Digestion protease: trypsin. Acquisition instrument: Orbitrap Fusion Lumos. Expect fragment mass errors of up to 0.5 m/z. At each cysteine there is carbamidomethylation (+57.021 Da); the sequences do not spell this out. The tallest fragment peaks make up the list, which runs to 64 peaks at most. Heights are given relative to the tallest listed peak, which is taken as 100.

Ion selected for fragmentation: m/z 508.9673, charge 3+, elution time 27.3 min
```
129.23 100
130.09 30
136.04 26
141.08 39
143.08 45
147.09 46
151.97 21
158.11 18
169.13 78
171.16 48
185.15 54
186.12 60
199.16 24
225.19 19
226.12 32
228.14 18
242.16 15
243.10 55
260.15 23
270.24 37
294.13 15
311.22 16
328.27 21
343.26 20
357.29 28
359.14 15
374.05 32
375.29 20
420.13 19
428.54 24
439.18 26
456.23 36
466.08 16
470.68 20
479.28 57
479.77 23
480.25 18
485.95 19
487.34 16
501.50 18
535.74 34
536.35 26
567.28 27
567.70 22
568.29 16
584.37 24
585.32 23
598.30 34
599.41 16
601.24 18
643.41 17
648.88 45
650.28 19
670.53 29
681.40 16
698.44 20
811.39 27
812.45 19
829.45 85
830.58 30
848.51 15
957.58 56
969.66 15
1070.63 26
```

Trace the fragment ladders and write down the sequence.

A precursor at m/z 508.9673 with charge 3+ means a neutral mass of 1523.880 Da.

Here is the y series, read from the C-terminus and starting from water plus a proton (19.018):
y1 147.09: +128.07 = K/Q
y2 260.15: +113.06 = L/I
y3 374.05: +113.90 = N
y4 487.34: +113.29 = L/I
y5 601.24: +113.90 = N
y7 829.45: +228.21 = tentatively D + L/I, or E + V, or M + P, or N + N, order unknown
y8 957.58: +128.13 = K/Q
y9 1070.63: +113.05 = L/I
Between the last y ion and the whole peptide (MH+): 454.26 = an unresolved gap

Starting from a proton (1.007), the b series reads from the N-terminus:
b2 186.12: +185.11 = tentatively A + N, or G + K/Q, order unknown
b3 243.10: +56.98 = G

b 243.10 plus y 1070.63 differs from the neutral mass plus two protons by 212.16 = tentatively D + P, or L/I + V, order unknown

Combined: [185.11]G[212.16]L(K/Q)[228.21]NLNL(K/Q). These steps give only the mass of each gap. L is written for L/I.

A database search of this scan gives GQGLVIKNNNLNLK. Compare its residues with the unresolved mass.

GQ accounts for the 185.11 gap (calc. 185.080).
LV accounts for the 212.16 gap (calc. 212.152).
NN accounts for the 228.21 gap (calc. 228.086).
Peptide mass: 1523.878 Da (calculated).

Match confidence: 0.99
Fragment assignments: 147.09 = y1+; 260.15 = y2+; 374.05 = y3+; 487.34 = y4+; 601.24 = y5+; 829.45 = y7+; 957.58 = y8+; 479.28 = y8++; 1070.63 = y9+; 535.74 = y9++; 428.54 = y11+++; 670.53 = y12++; 186.12 = b2+; 243.10 = b3+; 242.16 = y2-H2O+; 584.37 = y5-NH3+; 226.12 = b3-NH3+; 567.28 = b11-H2O++; 158.11 = a2+; 830.58 = y7+ isotope